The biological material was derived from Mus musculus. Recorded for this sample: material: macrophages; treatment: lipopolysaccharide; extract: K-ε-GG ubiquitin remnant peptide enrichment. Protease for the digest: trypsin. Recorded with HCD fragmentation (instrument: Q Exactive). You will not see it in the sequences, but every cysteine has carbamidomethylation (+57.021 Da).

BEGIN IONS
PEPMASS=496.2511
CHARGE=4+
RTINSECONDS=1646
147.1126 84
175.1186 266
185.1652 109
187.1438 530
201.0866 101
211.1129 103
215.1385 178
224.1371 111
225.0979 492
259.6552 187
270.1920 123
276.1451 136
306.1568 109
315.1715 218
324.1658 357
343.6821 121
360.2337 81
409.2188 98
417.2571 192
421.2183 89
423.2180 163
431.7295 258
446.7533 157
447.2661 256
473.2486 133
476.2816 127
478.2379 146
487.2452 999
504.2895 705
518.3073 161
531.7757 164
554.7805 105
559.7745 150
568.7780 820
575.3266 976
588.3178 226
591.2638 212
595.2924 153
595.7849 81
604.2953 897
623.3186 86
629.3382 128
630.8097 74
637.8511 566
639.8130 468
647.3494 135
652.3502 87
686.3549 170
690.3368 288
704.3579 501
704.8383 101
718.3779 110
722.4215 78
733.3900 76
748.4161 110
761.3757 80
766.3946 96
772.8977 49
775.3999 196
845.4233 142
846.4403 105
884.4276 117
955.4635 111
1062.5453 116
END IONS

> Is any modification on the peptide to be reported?
Yes. Reportable: a diglycine remnant of ubiquitin on K16.

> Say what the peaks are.
175.12 y1
201.09 internal-AE
211.11 b4²⁺
225.10 b2
306.16 b3-H2O
324.17 b3
343.68 y5-H2O²⁺
417.26 y2
421.22 b4
423.22 b8²⁺
478.24 b9-H2O²⁺
487.25 b9²⁺
504.29 y3
559.77 b10-H2O²⁺
568.78 b10²⁺
575.33 y4
595.29 b11-H2O²⁺
595.78 b11-NH3²⁺
604.30 b11²⁺
630.81 b12-H2O²⁺
639.81 b12²⁺
686.35 y5-H2O
775.40 y6
845.42 b8
846.44 y7
955.46 b9-H2O

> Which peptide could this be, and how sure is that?
HSVPLSSHQYAAEASK[GG]R
Posterior probability: 99%
Next best: none